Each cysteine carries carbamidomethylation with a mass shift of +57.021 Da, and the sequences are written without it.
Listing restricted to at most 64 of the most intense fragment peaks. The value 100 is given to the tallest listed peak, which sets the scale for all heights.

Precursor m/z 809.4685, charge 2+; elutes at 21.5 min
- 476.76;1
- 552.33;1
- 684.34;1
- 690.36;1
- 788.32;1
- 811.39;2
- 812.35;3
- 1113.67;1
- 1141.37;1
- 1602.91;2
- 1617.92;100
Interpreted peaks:
b6	690.36
b8++ +VY	476.76
prec	1617.92
Shortlist:
#1 ALHRPDVYLLPPAR	35%
#2 something unlisted	65%
Observed mass: 1616.922 Da

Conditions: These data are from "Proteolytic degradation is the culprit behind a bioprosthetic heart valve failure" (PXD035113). The sample was sourced from Homo sapiens. Peptides were produced with trypsin as the protease. What were the spectra measured on? maXis.